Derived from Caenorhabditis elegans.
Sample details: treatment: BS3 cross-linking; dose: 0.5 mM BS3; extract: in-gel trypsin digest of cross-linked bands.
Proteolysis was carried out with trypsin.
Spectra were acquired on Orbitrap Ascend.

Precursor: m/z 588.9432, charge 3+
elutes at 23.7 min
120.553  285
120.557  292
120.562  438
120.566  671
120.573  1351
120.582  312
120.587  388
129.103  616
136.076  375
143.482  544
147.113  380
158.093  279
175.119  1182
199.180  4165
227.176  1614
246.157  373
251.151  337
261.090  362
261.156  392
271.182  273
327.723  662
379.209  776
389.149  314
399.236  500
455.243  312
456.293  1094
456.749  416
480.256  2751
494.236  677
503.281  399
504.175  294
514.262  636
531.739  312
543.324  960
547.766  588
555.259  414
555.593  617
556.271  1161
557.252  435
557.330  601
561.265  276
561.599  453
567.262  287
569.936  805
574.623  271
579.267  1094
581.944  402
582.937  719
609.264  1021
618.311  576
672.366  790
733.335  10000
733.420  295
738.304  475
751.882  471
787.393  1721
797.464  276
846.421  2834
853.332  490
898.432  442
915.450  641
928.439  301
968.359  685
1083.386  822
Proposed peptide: K[Carbamidomethyl]RQVLDDDEDDGFR
P(correct): 25%
Not ruled out: [Carbamidomethyl]-KRQVLDDDEDDGFR, 15%; KRQVLD[Carbamidomethyl]DDEDDGFR, 5%; something else, 55%
Neutral mass: 1763.808 Da
Ions assigned for the leading candidate:
175.119,y1
379.209,y3
494.236,y4
609.264,y5
738.304,y6
853.332,y7
968.359,y8
1083.386,y9
797.464,b6
399.236,b6++
456.749,b7++
514.262,b8++
158.093,y1-NH3
582.937,p-H2O+++